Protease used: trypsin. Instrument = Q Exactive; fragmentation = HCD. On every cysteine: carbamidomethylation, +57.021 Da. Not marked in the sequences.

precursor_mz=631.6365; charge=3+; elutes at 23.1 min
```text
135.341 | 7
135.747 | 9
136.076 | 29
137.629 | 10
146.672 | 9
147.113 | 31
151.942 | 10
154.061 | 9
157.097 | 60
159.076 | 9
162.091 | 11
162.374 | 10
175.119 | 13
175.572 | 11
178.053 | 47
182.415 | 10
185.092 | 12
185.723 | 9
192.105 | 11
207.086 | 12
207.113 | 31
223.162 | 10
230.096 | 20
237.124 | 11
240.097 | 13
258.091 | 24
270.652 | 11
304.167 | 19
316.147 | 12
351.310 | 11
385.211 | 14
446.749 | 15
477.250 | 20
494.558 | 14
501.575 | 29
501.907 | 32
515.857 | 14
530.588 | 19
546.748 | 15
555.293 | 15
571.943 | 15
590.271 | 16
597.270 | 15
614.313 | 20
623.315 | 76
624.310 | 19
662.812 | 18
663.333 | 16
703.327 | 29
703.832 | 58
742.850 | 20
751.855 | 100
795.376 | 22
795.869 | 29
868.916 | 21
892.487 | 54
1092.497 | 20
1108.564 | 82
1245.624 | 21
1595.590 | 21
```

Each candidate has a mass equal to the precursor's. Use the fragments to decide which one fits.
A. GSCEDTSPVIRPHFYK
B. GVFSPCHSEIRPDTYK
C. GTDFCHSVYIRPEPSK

GVFSPCHSEIRPDTYK, listed as B. The number of matched b and y ions is 1 for A, 12 for B and 2 for C.

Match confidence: secure, 99%
Identified fragments: y12++ (751.855) | y9 (1108.564) | y5 (623.315) | b2 (157.097) | y7 (892.487) | y1 (147.113) | Y immonium (136.076) | y11++ (703.327) | internal PC (258.091) | y13++ (795.376) | y14++ (868.916) | y10 (1245.624) | internal PC-CO (230.096) | y12-H2O++ (742.850) | y10-H2O++ (614.313) | y13+++ (530.588) | b3 (304.167) | y7++ (446.749) | internal SP (185.092)